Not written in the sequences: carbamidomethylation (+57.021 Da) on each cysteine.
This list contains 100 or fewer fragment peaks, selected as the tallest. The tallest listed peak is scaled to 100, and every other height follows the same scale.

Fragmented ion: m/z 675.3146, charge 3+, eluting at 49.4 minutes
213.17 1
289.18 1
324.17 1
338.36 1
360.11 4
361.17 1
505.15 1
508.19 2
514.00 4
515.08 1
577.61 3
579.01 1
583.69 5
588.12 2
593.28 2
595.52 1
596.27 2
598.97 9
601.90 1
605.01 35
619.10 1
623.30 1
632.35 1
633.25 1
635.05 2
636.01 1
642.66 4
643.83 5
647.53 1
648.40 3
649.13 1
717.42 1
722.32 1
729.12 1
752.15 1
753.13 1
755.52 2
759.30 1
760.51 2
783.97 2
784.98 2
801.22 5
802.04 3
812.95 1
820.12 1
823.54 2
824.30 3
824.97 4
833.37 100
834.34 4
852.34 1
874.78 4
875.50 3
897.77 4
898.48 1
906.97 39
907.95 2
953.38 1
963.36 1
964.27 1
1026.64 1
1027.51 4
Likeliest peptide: VIM[Oxidation]PMVM[Oxidation]HTEAEDVSFR
Confidence in the match: tentative, 60%
Next best: VIM[Oxidation]PM[Oxidation]VMHTEAEDVSFR (doubtful, 35%)
The fragments leave the site open.
Fragment ions for the first candidate: y4 = 508.19 | y14²⁺ = 833.37 | y15³⁺ = 605.01 | b3 = 360.11 | b5 = 588.12 | b7 = 834.34 | y15-NH3³⁺ or y15-H2O³⁺ = 598.97

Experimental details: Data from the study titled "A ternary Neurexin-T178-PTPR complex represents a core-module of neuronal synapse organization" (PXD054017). Organisms in this study: Mus musculus and Rattus norvegicus. Conditions of this sample: material: brain membrane fraction; treatment: affinity purification with anti-NRX3; method: Orbitrap Elite, CID top10. Proteins were cut into peptides with trypsin. Fragment masses are of low resolution, good to about 0.5 m/z.